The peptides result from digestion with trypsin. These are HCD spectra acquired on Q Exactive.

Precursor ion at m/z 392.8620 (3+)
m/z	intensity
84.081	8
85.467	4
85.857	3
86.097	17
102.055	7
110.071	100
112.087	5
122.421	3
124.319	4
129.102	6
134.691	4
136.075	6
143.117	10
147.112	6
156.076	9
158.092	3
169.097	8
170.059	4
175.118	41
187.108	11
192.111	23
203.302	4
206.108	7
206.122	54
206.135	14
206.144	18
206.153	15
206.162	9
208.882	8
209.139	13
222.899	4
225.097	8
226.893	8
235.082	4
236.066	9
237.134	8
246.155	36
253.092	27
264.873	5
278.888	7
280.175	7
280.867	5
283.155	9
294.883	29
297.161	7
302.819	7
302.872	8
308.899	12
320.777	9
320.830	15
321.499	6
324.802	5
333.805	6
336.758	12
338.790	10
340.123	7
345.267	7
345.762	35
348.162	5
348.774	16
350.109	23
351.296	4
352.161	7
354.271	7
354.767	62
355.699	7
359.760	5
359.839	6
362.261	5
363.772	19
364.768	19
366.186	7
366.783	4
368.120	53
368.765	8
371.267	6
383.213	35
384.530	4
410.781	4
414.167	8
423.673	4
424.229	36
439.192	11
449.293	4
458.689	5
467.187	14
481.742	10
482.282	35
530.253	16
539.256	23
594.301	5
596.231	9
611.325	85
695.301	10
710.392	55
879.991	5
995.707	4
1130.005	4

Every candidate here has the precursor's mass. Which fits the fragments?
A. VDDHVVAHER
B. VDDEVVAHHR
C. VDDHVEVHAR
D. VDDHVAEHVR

Answer: C, VDDHVEVHAR.

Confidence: 99%
Interpreted peaks:
m/z 175.12: y(1)
m/z 246.16: y(2)
m/z 383.21: y(3)
m/z 192.11: y(3)++
m/z 482.28: y(4)
m/z 611.33: y(5)
m/z 710.39: y(6)
m/z 355.70: y(6)++
m/z 424.23: y(7)++
m/z 283.16: y(7)+++
m/z 481.74: y(8)++
m/z 321.50: y(8)+++
m/z 539.26: y(9)++
m/z 359.84: y(9)+++
m/z 467.19: b(4)
m/z 695.30: b(6)
m/z 158.09: y(1)-NH3
m/z 366.19: y(3)-NH3
m/z 594.30: y(5)-NH3
m/z 297.16: y(5)-H2O++
m/z 530.25: y(9)-H2O++
m/z 187.11: a(2)
m/z 439.19: a(4)
m/z 209.14: int. HV-CO
m/z 225.10: int. DH-CO
m/z 237.13: int. HV
m/z 253.09: int. DH
m/z 352.16: int. DHV
m/z 368.12: int. DDH
m/z 102.06: Imm-E
m/z 110.07: Imm-H
m/z 112.09: Imm-R-NH3